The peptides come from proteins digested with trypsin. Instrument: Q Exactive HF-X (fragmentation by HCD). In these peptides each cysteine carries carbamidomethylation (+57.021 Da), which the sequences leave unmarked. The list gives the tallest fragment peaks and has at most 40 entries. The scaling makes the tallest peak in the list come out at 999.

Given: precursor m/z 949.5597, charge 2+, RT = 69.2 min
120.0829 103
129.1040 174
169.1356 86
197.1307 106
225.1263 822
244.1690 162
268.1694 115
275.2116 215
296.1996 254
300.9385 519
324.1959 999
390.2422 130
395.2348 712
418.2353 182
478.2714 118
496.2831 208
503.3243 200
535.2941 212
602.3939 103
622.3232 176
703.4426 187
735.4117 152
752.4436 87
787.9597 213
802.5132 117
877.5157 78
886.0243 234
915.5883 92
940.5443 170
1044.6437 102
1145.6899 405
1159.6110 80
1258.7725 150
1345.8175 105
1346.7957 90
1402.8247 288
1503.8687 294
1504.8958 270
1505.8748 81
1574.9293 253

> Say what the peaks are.
275.2116,y_2+ +KK
390.2422,y_3+ +D
503.3243,y_4+ +L
602.3939,y_5+ +V
703.4426,y_6+ +T
802.5132,y_7+ +V
915.5883,y_8+ +L
1044.6437,y_9+ +E
1145.6899,y_10+ +T
1258.7725,y_11+ +L
1345.8175,y_12+ +S
1402.8247,y_13+ +G
1503.8687,y_14+ +T
752.4436,y_14++
1574.9293,y_15+ +A
787.9597,y_15++
886.0243,y_17++ +PV
225.1263,b_2+ +(+27.99)-VP
324.1959,b_3+ +V
395.2348,b_4+ +A
496.2831,b_5+ +T
129.1040,y_1-H2O+
877.5157,y_17-NH3++
478.2714,b_5-H2O+
535.2941,b_6-H2O+
622.3232,b_7-H2O+
735.4117,b_8-H2O+
197.1307,a_2+
296.1996,a_3+
940.5443,p-H2O++
268.1694,internal PVA

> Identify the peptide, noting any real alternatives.
(+27.99)-VPVATGSLTELVTVLDKK, probability 0.85